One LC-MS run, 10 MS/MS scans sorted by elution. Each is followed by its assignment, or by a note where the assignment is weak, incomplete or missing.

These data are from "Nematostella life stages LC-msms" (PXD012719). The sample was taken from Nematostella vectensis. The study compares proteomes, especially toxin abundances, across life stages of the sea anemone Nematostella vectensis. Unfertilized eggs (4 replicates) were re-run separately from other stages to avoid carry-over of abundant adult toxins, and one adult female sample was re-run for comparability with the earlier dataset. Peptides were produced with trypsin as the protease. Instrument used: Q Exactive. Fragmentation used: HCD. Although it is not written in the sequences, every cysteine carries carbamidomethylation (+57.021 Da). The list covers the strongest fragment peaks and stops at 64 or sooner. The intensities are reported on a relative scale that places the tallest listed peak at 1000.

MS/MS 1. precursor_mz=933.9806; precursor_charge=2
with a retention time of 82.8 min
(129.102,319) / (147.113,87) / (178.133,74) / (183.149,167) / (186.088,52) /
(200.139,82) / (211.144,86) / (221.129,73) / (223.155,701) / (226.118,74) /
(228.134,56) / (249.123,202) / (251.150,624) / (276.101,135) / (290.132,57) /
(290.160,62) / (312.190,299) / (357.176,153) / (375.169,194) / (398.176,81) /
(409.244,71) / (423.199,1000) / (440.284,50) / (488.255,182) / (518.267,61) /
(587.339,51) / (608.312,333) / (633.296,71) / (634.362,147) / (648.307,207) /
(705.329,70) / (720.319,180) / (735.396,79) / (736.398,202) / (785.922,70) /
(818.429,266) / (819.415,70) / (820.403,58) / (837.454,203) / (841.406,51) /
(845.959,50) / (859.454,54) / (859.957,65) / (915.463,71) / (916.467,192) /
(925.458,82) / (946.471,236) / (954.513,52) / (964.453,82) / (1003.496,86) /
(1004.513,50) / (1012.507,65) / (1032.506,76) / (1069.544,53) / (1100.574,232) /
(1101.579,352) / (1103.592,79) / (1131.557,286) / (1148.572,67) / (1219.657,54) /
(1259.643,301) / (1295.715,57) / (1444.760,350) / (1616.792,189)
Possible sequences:
* HIGDPQGLQGQKPITFM, 99%
Intensity explained: 61%
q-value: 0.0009
Species: Nematostella vectensis
Cleavage: one end was not made by the enzyme
Matched peaks:
183.149  int(PI-CO)
186.088  int(QG)
211.144  int(PI)
221.129  int(TF-CO)
223.155  a2
226.118  int(PQ)
249.123  int(TF)
251.150  b2
290.160  b3-H2O
312.190  int(PIT)
398.176  y3
423.199  b4
440.284  int(KPIT)
608.312  y5
648.307  b6
705.329  b7
735.396  b14 2+
736.398  y6
785.922  b15 2+
859.454  b16 2+
859.957  b16 2+ isotope
925.458  precursor-NH3 2+
946.471  b9
1003.496  b10
1032.506  y9-NH3
1131.557  b11
1219.657  y11
1259.643  b12
1444.760  y13
1616.792  y15

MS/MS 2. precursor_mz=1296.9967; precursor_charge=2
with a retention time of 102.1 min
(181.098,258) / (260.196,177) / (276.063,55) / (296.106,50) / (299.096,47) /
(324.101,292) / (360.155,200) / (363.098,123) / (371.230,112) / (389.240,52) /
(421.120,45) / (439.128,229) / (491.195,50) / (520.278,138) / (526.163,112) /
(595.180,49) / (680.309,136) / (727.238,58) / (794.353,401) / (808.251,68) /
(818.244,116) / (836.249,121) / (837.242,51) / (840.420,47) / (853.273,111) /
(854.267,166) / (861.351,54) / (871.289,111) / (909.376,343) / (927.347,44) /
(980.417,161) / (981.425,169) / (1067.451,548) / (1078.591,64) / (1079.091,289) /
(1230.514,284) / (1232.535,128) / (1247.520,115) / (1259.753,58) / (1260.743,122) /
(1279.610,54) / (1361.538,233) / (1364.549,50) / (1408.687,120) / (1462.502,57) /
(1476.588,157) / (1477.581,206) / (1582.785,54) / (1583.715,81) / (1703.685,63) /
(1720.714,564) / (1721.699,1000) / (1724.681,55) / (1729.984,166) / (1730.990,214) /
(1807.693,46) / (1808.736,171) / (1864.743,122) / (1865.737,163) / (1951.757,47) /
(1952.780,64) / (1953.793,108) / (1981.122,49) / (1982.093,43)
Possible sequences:
* YCDSNSGSPFDMYSADNCMEIK isolated at M+2, 99%
Intensity explained: 59%
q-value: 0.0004
Species: Nematostella vectensis
Matched peaks:
260.196  y2
276.063  int(CD)
296.106  a2
324.101  b2
360.155  int(PFD)
363.098  int(CDS)
371.230  y3-H2O
389.240  y3
421.120  b3-H2O
439.128  b3
491.195  int(PFDM)
520.278  y4
526.163  b4
680.309  y5
727.238  b6
794.353  y6
853.273  b8-H2O
854.267  b8-NH3
871.289  b8
909.376  y7
980.417  y8
981.425  y8 isotope
1067.451  y9
1230.514  y10
1361.538  y11
1476.588  y12
1477.581  y12 isotope
1703.685  y14-NH3
1720.714  y14
1864.743  y16
1865.737  y16 isotope
1951.757  y17

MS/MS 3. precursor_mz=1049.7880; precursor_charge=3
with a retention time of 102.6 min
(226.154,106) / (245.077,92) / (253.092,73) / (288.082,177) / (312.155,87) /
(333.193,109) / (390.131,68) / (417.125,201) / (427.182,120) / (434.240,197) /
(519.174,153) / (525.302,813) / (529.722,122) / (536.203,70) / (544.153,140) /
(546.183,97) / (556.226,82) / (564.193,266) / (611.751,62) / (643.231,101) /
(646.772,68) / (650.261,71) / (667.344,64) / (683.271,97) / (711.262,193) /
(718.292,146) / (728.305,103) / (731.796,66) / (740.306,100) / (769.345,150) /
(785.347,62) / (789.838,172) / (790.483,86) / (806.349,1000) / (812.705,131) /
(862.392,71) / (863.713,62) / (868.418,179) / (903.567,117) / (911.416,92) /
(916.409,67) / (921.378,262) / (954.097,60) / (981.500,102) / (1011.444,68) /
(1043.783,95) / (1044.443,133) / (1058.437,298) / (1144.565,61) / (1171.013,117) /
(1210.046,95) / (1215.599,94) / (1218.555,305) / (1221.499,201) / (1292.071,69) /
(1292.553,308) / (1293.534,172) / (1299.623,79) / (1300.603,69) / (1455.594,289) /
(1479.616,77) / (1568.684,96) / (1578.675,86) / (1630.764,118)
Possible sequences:
* DGDEFFPKDEQGNVLYAYHDPCDTWK isolated at M+1, 99%
Intensity explained: 55%
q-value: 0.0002
Matched peaks:
226.154  int(PK)
245.077  int(DE)
253.092  int(HD)
288.082  b3
333.193  y2
417.125  b4
434.240  y3
529.722  y8 2+
536.203  a5
546.183  b5-H2O
564.193  b5
646.772  y10 2+
683.271  a6
711.262  b6
728.305  y11 2+
731.796  b13-NH3 2+
740.306  b13 2+
789.838  b14 2+
806.349  y6
921.378  y7
1043.783  precursor-NH3 3+
1058.437  y8
1171.013  b20 2+
1210.046  y20-NH3 2+
1218.555  y20 2+
1221.499  y9
1455.594  y11
1479.616  b13
1568.684  y12
1578.675  b14

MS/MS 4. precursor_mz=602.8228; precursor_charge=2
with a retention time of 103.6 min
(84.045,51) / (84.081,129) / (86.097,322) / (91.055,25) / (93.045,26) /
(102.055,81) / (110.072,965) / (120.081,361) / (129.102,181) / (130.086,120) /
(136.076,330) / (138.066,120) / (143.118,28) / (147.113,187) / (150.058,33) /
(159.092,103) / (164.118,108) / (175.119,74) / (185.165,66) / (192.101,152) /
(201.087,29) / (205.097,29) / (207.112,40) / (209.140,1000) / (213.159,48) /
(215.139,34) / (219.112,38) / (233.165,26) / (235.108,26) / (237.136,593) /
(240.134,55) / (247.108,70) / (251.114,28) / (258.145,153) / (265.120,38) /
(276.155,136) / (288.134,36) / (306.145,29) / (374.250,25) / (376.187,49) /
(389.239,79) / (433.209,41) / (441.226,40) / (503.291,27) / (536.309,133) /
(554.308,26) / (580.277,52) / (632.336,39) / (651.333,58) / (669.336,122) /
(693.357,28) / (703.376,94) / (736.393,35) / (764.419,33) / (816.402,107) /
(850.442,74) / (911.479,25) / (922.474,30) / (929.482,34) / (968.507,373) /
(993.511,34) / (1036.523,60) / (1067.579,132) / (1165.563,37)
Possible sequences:
* HVGFLDFLEK, 99%
Intensity explained: 73%
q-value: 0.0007
Species: Nematostella vectensis
Cleavage: one end was not made by the enzyme
Matched peaks:
84.045  immonium E-H2O
84.081  immonium K-NH3
86.097  immonium L/I
102.055  immonium E
110.072  immonium H
120.081  immonium F
129.102  y1-H2O
130.086  y1-NH3
147.113  y1
205.097  int(GF)
209.140  a2
237.136  b2
258.145  y2-H2O
276.155  y2
376.187  int(FLD)
389.239  y3
433.209  int(GFLD)
441.226  b4
536.309  y4
554.308  b5
651.333  y5
669.336  b6
764.419  y6
816.402  b7
911.479  y7
929.482  b8
968.507  y8
1067.579  y9

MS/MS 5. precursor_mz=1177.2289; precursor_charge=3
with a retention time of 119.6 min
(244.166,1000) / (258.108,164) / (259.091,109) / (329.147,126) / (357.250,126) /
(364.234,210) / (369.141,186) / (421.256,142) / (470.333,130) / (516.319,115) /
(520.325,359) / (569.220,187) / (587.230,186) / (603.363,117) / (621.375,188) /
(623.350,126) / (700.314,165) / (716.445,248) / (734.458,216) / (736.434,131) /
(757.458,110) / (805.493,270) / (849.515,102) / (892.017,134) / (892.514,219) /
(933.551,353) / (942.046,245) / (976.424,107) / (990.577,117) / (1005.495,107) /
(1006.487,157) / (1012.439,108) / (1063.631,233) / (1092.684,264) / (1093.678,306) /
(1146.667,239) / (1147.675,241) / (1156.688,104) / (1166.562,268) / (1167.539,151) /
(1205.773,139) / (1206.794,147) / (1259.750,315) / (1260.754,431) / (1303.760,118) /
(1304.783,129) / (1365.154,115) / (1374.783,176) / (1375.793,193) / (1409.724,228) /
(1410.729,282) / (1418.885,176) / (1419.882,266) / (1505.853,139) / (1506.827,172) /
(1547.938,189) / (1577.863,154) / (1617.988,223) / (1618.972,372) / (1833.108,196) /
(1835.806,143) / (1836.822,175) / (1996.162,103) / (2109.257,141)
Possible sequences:
* EEQEAIVDGSTDMGN[+0.9840]VTLEVPGIHPLYCIDPK isolated at M+2, 50%
* EEQEAIVDGSTDMGNVTLEVPGIHPLYCIDPK isolated at M+3, 10%
* another sequence or form, 40%
A deamidated peptide is hard to tell from a heavier isotope of the unmodified one.
Matched peaks for the first candidate:
244.166  y2
259.091  b2
369.141  b3-H2O
569.220  b5-H2O
587.230  b5
700.314  b6
1005.495  y8
1365.154  y25 2+
1409.724  y12
1410.729  y12 isotope

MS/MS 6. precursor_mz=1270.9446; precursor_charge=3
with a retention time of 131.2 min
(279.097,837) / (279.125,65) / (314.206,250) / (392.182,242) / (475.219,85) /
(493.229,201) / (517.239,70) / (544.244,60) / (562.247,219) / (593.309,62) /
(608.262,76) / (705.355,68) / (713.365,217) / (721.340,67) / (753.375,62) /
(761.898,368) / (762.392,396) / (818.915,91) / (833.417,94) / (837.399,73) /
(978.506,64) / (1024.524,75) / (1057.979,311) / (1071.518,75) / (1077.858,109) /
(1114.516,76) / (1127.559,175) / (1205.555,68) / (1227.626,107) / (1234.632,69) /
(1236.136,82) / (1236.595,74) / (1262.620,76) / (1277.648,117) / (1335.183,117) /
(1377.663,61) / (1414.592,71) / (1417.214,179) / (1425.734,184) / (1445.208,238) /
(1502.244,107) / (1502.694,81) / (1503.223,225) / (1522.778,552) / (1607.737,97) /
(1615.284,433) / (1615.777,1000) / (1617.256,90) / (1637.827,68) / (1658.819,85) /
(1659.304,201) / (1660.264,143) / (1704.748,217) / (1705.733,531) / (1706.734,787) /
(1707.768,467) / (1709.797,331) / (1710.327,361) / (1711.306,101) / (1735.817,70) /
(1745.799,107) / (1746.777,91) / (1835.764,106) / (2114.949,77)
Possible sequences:
* DYITSPEDGYDVSLLFDLEN[+0.9840]PPPESEREQVINK isolated at M+1, 70%
* DYITSPEDGYDVSLLFDLENPPPESEREQVINK isolated at M+2, 20%
A deamidated peptide is hard to tell from a heavier isotope of the unmodified one.
Species: Nematostella vectensis
Matched peaks for the first candidate:
279.097  b2
314.206  int(SLL)
392.182  b3
475.219  b4-H2O
493.229  b4
562.247  b5-H2O
713.365  y12 2+
753.375  y13-NH3 2+
761.898  y13 2+
762.392  y13 2+ isotope
1071.518  y18 2+
1277.648  y22 2+
1335.183  y23 2+
1425.734  y12
1445.208  y25 2+
1522.778  y13
1615.777  y28 2+
1637.827  y14
1659.304  y29 2+
1660.264  b29-H2O 2+
1709.797  y30 2+

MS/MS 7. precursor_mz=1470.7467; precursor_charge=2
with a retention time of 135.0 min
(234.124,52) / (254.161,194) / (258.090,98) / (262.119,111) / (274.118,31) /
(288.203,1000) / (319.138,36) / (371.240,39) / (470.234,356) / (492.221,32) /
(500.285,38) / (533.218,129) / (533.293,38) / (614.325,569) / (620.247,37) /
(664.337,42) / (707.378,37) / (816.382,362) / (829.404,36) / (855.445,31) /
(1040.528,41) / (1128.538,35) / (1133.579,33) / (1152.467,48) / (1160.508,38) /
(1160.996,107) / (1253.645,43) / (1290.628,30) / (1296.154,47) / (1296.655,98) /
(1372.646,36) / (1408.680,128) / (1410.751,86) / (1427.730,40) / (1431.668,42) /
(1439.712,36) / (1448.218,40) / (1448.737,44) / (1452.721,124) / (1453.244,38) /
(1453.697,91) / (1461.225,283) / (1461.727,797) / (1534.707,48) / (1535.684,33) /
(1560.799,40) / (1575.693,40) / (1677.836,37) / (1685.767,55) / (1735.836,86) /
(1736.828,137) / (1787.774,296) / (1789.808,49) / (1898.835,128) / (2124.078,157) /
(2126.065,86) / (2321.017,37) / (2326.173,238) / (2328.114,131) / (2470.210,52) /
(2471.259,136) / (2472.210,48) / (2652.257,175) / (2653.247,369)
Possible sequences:
* RPTDTQELVQQVLSLATQDSDNPDLR isolated at M+1, 90%
Intensity explained: 61%
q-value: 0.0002
Species: Nematostella vectensis
Matched peaks:
254.161  b2
288.203  y2
470.234  b4
500.285  y4
614.325  y5
816.382  y7
1040.528  b9
1160.508  y10
1296.655  b11
1431.668  y13
1461.225  precursor-H2O 2+
1461.727  precursor-NH3 2+
2124.078  b19
2326.173  b21
2470.210  y22
2652.257  b24
2653.247  b24 isotope

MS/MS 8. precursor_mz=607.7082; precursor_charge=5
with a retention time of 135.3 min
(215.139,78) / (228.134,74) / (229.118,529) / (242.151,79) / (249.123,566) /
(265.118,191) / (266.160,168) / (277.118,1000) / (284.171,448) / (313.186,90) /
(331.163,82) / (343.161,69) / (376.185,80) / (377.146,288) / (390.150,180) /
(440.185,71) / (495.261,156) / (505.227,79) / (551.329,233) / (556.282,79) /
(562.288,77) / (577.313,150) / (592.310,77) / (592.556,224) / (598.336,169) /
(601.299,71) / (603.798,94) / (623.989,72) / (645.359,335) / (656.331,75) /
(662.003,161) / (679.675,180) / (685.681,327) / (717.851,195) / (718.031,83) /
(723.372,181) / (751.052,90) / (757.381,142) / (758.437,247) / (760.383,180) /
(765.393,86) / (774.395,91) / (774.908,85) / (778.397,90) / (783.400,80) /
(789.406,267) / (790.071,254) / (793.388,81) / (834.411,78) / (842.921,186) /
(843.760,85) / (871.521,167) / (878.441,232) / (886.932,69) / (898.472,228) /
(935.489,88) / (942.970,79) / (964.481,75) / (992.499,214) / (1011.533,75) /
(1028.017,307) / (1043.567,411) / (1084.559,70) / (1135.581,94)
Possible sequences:
* DLFEYPTIADIAHLIDDKLEQHGDHK isolated at M+1, 99%
Intensity explained: 35%
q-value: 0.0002
Species: Nematostella vectensis
Matched peaks:
229.118  b2
266.160  y2-H2O
284.171  y2
376.185  b3
505.227  b4
562.288  y14 3+
603.798  y10 2+
662.003  y17 3+
685.681  y18 3+
717.851  y12 2+
723.372  y19 3+
765.393  y13-H2O 2+
774.395  y13 2+
789.406  y21 3+
834.411  y14-NH3 2+
842.921  y14 2+
843.760  y22 3+
878.441  y15 2+
992.499  y17 2+
1028.017  y18 2+
1084.559  y19 2+

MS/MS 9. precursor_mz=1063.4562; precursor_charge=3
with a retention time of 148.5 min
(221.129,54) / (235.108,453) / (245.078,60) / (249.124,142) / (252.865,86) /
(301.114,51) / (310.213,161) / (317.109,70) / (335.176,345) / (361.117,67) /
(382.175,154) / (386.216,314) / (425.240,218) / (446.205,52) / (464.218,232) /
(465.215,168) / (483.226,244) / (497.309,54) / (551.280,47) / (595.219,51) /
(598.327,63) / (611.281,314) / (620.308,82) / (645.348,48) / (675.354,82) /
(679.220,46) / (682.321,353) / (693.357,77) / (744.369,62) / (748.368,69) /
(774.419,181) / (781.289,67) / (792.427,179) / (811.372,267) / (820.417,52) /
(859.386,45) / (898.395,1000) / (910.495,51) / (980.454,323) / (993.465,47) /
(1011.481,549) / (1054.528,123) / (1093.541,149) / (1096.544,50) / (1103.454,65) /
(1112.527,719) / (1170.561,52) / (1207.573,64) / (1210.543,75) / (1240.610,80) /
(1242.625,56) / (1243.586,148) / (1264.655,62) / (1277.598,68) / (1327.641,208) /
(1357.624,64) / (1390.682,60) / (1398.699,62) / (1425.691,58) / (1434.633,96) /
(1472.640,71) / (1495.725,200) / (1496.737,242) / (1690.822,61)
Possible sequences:
* YAFTPLVDFGDDEDEDNMTLSEAFEGMK isolated at M+2, 99%
Intensity explained: 68%
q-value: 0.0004
Species: Nematostella vectensis
Matched peaks:
221.129  int(FT-CO)
235.108  b2
245.078  int(DE)
249.124  int(FT)
310.213  int(PLV)
335.176  y3
361.117  int(DNM)
382.175  b3
425.240  int(PLVD)
446.205  y4-H2O
464.218  y4
465.215  b4-H2O
483.226  b4
611.281  y5
675.354  b6-H2O
682.321  y6
693.357  b6
774.419  b7-H2O
792.427  b7
811.372  y7
898.395  y8
993.465  y9-H2O
1011.481  y9
1054.528  b9
1093.541  b10-H2O
1112.527  y10
1243.586  y11
1357.624  y12
1472.640  y13

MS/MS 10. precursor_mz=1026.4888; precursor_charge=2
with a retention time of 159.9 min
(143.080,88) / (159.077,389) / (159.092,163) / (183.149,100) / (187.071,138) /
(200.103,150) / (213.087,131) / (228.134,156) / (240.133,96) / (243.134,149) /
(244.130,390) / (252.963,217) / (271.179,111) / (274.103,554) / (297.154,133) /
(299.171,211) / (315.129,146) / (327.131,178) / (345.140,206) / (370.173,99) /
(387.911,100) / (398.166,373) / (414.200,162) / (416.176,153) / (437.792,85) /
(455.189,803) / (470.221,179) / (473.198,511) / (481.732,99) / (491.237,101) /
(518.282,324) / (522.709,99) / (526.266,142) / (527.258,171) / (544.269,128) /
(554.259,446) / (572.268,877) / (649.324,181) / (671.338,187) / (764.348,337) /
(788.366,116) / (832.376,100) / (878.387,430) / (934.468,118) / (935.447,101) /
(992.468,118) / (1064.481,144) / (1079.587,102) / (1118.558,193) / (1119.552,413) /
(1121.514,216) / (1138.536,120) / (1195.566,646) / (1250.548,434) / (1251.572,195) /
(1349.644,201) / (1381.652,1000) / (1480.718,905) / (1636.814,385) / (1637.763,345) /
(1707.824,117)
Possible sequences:
* SADAAGVVWGLFNDMKEEL, 99%
Intensity explained: 68%
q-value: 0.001
Species: Nematostella vectensis
Cleavage: one end was not made by the enzyme
Matched peaks:
143.080  int(AA)
159.077  b2
159.092  immonium W
187.071  int(AD)
200.103  int(AAG)
228.134  int(AGV)
243.134  y2-H2O
274.103  b3
299.171  int(AAGV)
315.129  int(DAAG)
327.131  b4-H2O
345.140  b4
398.166  b5-H2O
416.176  b5
455.189  b6-H2O
473.198  b6
518.282  y4
544.269  a7
554.259  b7-H2O
572.268  b7
649.324  y5
671.338  b8
764.348  y6
878.387  y7
1121.514  y9-NH3
1138.536  y9
1195.566  y10
1381.652  y11
1480.718  y12
1636.814  y14
1707.824  y15